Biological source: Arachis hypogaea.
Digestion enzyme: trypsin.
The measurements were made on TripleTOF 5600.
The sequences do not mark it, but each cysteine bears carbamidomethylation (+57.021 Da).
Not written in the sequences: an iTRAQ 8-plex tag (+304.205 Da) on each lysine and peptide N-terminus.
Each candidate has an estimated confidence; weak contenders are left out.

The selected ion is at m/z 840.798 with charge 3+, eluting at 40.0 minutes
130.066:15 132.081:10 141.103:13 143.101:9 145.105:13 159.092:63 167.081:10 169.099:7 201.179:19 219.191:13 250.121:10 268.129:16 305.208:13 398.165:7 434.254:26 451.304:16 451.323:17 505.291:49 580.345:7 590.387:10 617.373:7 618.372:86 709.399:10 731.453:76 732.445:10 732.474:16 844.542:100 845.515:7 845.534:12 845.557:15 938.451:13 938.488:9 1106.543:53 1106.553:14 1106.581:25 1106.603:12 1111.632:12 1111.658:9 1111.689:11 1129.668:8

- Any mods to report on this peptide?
  None.

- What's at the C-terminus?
  Lysine [K].

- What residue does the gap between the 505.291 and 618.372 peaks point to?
  A difference of 113.081 is observed; it matches leucine or isoleucine (L/I), residue mass 113.084.

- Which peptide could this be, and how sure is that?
  EAIILPSTWVPAGGDEEK (99%)

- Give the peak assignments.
  159.09: W immonium, 398.17: internal PAGGD, 434.25: b1, 451.32: y1, 505.29: b2, 590.39: a3, 618.37: b3, 709.40: y3, 731.45: b4, 844.54: b5, 1106.55: y8, 1111.66: b8-H2O, 1129.67: b8